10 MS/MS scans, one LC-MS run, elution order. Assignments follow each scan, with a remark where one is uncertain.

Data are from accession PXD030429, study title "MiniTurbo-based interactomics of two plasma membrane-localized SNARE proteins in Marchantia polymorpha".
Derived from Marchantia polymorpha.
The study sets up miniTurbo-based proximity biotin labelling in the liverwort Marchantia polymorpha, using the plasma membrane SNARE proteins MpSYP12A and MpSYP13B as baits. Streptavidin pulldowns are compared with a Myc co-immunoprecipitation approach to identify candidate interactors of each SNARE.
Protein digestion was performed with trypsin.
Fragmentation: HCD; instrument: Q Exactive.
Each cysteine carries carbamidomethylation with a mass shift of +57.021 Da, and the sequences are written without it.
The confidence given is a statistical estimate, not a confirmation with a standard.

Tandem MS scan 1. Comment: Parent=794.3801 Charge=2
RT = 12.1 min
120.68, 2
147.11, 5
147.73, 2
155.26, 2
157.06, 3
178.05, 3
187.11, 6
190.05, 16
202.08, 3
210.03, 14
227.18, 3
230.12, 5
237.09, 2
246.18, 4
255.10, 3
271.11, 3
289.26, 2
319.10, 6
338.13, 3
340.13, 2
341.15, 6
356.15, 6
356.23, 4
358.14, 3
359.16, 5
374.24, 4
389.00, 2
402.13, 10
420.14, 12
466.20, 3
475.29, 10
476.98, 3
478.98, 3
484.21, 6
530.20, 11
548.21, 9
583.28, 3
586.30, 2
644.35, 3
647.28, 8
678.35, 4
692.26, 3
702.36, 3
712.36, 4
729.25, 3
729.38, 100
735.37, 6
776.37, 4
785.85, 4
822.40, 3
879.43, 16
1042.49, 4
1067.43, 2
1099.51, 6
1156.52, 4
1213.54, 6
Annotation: -
What it could be: no reliable match
Seems to contain ions of: GGSSSGGGYGSGGGGSSSVK, 2+, precursor 794.85. Ions: y1 147.11, y2 246.18, y8 678.35, y10 822.40, y13 1099.51, y14 1156.52, y15 1213.54

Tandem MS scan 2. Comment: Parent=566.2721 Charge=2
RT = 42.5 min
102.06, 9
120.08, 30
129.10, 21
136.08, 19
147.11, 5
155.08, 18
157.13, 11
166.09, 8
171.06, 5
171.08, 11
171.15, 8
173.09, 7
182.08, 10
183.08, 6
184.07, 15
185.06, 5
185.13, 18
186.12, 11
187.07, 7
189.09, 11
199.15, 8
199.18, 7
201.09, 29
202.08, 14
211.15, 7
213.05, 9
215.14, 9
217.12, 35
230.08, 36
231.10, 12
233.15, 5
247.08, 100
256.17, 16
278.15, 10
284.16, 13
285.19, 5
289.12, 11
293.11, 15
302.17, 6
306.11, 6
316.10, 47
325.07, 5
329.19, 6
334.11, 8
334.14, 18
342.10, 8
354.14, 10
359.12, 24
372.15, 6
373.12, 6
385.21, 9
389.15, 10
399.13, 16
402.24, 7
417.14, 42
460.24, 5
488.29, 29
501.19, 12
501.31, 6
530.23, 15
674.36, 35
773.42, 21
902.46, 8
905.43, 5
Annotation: imm E 102.06, y1-H2O 129.10, y1 147.11, a2 202.08, b2-NH3 213.05, b2 230.08, y2 278.15, b3-NH3 342.10, b3 359.12, y4 488.29, y6 674.36, y7 773.42, y8 902.46
What it could be:
1) NDEVGEPLMK - 95%

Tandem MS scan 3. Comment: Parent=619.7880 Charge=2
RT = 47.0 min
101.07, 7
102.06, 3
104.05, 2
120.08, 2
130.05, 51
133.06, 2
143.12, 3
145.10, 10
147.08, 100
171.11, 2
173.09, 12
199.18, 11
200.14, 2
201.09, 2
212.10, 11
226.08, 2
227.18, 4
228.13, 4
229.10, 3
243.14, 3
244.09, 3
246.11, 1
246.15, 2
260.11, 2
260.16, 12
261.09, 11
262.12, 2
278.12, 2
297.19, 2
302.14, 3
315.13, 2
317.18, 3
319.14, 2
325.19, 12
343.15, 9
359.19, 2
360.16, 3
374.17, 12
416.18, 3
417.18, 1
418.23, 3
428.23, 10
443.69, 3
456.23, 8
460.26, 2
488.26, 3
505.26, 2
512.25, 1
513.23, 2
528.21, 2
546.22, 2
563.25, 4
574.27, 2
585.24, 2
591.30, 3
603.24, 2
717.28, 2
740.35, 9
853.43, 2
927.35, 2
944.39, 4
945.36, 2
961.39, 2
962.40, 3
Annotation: -
What it could be: unknown

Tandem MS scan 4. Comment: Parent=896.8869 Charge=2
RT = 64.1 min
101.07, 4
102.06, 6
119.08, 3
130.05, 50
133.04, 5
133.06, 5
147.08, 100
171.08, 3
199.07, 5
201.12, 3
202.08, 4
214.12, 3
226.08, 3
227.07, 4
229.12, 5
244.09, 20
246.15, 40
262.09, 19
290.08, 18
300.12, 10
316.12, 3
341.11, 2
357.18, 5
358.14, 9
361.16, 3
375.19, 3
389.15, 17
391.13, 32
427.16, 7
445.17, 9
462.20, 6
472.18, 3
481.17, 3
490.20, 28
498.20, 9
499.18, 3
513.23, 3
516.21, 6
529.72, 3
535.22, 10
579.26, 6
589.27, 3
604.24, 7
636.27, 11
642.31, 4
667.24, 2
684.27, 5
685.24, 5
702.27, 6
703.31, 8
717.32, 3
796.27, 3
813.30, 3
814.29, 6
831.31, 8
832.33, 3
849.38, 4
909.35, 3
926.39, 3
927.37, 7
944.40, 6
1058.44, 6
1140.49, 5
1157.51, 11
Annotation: -
What it could be: no reliable match

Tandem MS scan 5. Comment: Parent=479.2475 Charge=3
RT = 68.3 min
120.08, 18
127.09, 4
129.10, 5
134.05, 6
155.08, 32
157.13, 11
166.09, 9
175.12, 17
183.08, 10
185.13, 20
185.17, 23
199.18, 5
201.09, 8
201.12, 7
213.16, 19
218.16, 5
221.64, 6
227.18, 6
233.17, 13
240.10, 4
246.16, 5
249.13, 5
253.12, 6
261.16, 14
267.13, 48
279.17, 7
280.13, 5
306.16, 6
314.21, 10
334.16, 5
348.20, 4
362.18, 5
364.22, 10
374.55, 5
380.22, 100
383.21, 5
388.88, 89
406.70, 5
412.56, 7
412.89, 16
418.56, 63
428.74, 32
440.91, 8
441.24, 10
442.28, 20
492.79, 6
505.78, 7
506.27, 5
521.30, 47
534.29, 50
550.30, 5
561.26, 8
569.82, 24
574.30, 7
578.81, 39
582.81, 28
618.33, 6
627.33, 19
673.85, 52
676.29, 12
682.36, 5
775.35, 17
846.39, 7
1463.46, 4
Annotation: -
What it could be: unknown

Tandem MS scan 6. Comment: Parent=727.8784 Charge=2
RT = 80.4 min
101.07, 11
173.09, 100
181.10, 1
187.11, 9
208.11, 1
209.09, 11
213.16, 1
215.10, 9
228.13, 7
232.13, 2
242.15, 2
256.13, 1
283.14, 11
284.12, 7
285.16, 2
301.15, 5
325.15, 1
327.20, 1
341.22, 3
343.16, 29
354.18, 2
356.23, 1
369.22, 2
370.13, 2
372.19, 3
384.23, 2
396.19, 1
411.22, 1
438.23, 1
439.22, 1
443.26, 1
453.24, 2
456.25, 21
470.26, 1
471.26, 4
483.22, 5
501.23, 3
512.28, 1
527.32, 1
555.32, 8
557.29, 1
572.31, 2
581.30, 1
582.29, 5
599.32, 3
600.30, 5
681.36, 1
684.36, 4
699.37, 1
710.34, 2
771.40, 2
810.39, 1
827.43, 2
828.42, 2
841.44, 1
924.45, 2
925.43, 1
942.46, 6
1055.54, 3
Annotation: a1 101.07, b2 242.15, a5 443.26, b5-H2O 453.24, b5 471.26, a6 572.31, b6-H2O 582.29, b6 600.30, y6-NH3 710.34, y9 1055.54
What it could be:
1) QLSAAEKNYTTTK - 40%

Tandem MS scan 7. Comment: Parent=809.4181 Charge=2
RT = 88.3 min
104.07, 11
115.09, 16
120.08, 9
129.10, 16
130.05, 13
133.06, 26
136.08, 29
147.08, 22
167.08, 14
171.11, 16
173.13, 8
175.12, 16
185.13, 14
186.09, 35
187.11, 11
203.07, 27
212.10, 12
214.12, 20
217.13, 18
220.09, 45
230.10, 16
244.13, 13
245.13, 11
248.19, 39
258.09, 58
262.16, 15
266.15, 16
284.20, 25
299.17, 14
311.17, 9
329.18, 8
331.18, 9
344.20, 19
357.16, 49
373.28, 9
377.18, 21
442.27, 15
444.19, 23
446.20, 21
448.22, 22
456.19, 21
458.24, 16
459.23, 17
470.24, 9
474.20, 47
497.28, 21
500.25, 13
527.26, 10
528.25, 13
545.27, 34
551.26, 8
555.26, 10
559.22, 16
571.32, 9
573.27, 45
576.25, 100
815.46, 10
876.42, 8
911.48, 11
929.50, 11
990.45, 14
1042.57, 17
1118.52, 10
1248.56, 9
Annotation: -
What it could be: unidentified

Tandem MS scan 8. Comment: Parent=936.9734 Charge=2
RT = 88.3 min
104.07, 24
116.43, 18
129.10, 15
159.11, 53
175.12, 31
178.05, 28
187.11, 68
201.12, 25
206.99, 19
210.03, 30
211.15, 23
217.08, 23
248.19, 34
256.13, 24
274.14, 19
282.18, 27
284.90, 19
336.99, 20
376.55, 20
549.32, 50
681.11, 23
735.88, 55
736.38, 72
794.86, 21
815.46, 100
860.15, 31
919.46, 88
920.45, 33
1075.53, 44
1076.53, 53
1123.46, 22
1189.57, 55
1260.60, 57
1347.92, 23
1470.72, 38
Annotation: a2 159.11, y1 175.12, b2 187.11, b3-H2O 256.13, b3 274.14, y14++ 735.88, y14++ isotope 736.38, y8 919.46, y10 1075.53, y10 isotope 1076.53, y11 1189.57, y12 1260.60
What it could be:
1) SVSEPLANGVSSENDLVR - 90%

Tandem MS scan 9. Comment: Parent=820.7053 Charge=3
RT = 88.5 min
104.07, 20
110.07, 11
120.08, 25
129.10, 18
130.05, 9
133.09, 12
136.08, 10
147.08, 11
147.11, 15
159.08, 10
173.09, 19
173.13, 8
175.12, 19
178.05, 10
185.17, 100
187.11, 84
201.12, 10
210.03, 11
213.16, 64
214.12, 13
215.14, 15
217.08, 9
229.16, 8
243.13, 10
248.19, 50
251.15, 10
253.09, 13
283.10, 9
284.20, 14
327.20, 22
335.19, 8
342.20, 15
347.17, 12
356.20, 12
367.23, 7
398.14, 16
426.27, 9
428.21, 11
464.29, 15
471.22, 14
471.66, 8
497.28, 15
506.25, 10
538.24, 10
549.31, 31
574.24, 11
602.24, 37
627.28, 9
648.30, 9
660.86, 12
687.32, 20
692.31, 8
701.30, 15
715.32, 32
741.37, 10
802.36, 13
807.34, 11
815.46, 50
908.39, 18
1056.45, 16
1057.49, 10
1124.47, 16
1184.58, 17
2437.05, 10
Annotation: imm F 120.08, y1-H2O 129.10, y1 147.11, a2 185.17, b2 213.16, b3 284.20, y3 335.19, y5 506.25, y7 692.31, y8 807.34, y9 908.39, y22++ 1124.47
What it could be:
1) LVASSTTNKEDDSGFTDADGNSTK - 90%

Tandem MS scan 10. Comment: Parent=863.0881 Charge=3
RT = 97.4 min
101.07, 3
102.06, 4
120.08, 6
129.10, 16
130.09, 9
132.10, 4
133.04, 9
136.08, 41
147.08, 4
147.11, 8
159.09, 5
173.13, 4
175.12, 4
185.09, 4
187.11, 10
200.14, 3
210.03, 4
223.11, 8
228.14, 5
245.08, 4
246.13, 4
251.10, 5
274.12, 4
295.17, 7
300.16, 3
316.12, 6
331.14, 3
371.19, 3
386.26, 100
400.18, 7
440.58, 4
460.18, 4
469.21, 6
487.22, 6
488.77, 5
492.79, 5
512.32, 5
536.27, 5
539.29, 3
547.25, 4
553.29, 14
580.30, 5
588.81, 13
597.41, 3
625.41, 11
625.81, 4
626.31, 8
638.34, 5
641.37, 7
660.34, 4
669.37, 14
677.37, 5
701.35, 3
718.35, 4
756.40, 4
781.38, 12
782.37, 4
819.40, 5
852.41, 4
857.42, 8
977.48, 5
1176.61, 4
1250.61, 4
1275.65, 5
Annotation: -
What it could be: none found